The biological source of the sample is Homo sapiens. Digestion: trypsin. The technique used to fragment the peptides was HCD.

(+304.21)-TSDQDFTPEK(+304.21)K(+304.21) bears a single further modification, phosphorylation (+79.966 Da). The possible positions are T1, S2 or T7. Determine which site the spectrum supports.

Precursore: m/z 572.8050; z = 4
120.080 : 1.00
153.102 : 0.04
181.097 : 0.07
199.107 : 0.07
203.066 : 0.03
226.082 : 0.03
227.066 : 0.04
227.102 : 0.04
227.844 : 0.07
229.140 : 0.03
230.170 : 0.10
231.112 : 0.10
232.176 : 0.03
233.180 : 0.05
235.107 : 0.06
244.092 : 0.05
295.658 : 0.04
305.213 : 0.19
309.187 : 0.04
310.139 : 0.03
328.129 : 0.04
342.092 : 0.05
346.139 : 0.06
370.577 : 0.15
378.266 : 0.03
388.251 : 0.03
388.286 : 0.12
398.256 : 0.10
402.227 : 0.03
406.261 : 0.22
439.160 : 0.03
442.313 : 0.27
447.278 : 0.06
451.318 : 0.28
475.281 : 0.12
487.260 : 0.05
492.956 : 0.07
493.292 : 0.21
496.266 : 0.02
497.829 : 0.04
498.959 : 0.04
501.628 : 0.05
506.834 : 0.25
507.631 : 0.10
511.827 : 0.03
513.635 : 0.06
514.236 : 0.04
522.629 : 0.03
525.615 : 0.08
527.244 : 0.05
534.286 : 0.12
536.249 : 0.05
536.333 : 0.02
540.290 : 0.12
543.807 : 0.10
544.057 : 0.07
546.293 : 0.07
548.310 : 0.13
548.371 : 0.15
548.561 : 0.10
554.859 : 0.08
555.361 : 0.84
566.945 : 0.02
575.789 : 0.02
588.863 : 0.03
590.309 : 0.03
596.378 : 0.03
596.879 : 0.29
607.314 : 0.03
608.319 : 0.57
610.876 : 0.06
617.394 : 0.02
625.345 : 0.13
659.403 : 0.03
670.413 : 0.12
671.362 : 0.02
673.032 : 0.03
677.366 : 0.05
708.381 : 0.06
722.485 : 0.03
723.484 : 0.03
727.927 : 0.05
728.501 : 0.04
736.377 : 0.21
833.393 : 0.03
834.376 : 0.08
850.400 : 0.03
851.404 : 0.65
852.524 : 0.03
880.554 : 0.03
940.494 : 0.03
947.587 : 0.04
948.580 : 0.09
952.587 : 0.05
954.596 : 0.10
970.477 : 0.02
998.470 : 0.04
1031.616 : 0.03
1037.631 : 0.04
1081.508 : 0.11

So it is T7: (+304.21)-TSDQDFT(+79.97)PEK(+304.21)K(+304.21). b3 at 608.319, b4 at 736.377 and b5 at 851.404: consistent with T7, not with S2. ion(s): b1 at 406.261, b3 at 608.319 and b5 at 851.404 | fits: T7 | does not fit: T1.

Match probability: 0.99
Peak assignments: imm. F at 120.080 | y4²⁺ at 555.361 | b5 at 851.404 | b3 at 608.319 | y5-H3PO4²⁺ at 596.879 | y1 at 451.318 | y2²⁺ at 442.313 | y3²⁺ at 506.834 | b1 at 406.261 | b4 at 736.377 | b2 at 493.292 | whole tag at 305.213 | y4³⁺ at 370.577 | precursor-H3PO4⁴⁺ at 548.310 | y6-H3PO4²⁺ at 670.413 | b2-H2O at 475.281 | b7-H3PO4 at 1081.508 | precursor-H3PO4⁴⁺ 13C at 548.561 | b5-NH3 at 834.376 | internal-PE-CO at 199.107 | a4 at 708.381 | internal-DQ at 244.092 | y7-H3PO4²⁺ at 727.927 | b6 at 998.470 | internal-PE at 227.102 | y3-H2O²⁺ at 497.829 | b5-H2O at 833.393 | internal-SD at 203.066 | b3-H2O at 590.309 | a1 at 378.266 | internal-PEK(+304.21) at 659.403 | a6 at 970.477